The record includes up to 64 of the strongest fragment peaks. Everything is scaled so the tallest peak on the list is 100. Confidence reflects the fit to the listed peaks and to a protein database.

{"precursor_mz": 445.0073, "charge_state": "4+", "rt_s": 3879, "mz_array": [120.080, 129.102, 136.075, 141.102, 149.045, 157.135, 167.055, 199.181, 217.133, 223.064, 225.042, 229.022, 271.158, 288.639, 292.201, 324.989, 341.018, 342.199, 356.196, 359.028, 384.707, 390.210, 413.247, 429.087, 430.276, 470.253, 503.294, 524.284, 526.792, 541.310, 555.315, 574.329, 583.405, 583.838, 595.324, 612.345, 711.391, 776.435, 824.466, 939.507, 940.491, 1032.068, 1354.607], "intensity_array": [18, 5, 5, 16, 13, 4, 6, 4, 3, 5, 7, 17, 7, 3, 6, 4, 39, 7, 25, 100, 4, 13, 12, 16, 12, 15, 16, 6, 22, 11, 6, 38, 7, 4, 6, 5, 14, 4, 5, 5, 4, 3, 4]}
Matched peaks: 574.329 -> y6, 356.196 -> y7 2+, 526.792 -> y10 2+, 141.102 -> b2-H2O 2+, 503.294 -> y5, 470.253 -> y9 2+, 711.391 -> y7, 390.210 -> y4, 413.247 -> b3, 541.310 -> b4, 342.199 -> int LLD, 271.158 -> b4 2+, 524.284 -> b4-NH3, 595.324 -> b5-NH3, 612.345 -> b5, 939.507 -> y9, 824.466 -> y8
Ranked matches: {"[Carbamidomethyl]-KLNQALLDLHALGSAR": "toss-up, 55%", "K[Carbamidomethyl]LNQALLDLHALGSAR": "long shot, 5%"}
Localization is not certain.

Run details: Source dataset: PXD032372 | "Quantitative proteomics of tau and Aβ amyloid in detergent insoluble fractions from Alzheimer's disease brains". In terms of species, the sample is from Homo sapiens. Conditions of this sample: material: frontal cortex; clinical group: Alzheimer's disease. The digesting enzyme was trypsin. Instrument: Orbitrap Eclipse, HCD.